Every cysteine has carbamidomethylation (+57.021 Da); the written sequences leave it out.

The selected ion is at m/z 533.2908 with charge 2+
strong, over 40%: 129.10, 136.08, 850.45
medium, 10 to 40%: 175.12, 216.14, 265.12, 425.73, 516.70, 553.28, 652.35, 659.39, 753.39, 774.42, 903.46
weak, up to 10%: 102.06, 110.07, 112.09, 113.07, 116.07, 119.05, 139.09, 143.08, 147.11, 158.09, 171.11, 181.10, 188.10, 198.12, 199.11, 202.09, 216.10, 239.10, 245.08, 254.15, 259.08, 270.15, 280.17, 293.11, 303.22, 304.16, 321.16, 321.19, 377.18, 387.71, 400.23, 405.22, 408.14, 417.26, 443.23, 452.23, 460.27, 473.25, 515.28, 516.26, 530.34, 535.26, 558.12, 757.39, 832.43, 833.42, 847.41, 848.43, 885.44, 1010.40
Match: SKPTVSQYR, probability 99%
Mods: none; Elemental formula: C46H76N14O15; Error: +5.2 ppm; Explained intensity: 43%; Bond coverage: 5 of 8; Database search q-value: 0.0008; Protein match: Cox15p (COX15, A0A1D8PPE8); Location: 235-243
Explained peaks: 112.09 is Imm-R-NH3; 136.08 is Imm-Y; 158.09 is y1-NH3; 175.12 is y1; 188.10 is internal SQ-CO; 198.12 is b2-H2O; 199.11 is b2-NH3; 216.10 is internal SQ; 216.14 is b2; 321.16 is y2-NH3; 425.73 is y7²⁺; 553.28 is y4; 652.35 is y5; 753.39 is y6; 832.43 is y7-H2O; 833.42 is y7-NH3; 850.45 is y7

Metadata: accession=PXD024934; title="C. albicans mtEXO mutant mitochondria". Organism of origin: Candida albicans. Sample details: material: isolated mitochondria; extract: FASP trypsin digest. Peptides were generated by digestion with trypsin. Mass spectrometer LTQ Orbitrap Elite, fragmentation HCD.